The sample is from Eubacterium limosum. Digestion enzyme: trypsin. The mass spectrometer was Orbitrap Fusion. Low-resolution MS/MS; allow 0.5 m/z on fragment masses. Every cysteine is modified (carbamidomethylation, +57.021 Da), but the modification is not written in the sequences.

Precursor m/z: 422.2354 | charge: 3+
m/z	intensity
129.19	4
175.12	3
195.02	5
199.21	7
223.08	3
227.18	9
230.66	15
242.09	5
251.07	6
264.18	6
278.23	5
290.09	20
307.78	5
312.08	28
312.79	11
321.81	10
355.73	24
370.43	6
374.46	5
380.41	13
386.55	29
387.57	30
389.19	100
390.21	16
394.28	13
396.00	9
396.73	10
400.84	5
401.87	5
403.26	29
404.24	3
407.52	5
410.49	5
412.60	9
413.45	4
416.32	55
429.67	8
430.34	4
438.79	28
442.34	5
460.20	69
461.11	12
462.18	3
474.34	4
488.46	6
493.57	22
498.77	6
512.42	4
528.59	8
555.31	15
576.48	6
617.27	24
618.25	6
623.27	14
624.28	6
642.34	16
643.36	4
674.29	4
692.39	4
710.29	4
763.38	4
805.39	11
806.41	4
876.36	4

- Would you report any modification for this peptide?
  No.

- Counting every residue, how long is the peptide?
  It has 11 residues.

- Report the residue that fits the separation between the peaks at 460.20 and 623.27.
  That is a gap of 163.07, so it matches tyrosine (Y) (residue mass 163.06).

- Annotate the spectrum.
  {"y1+": 175.12, "y2+": 290.09, "y3+": 389.19, "y3++": 195.02, "y4+": 460.20, "y4++": 230.66, "y5+": 623.27, "y5++": 312.08, "y6+": 710.29, "y6++": 355.73, "y7++": 412.60, "y9++": 512.42, "y10++": 576.48, "b2+": 242.09, "b5+": 555.31, "b5++": 278.23, "b6+": 642.34, "b6++": 321.81, "b7+": 805.39, "b7-H2O++": 394.28, "b7++ or y7-H2O++": 403.26, "b8++ or y8-H2O++": 438.79, "parent-H2O+++": 416.32, "y3+ M+1": 390.21, "y4+ M+1": 461.11, "b6+ M+1": 643.36, "b7+ M+1": 806.41}

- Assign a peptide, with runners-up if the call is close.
  IKEALSYAVDR
Certainty: very high

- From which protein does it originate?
  Solute-binding protein family 5 domain-containing protein (B2M23_08295, A0AAC9QU12), residues 303 to 313; the same sequence is also encoded elsewhere (other genes: 1).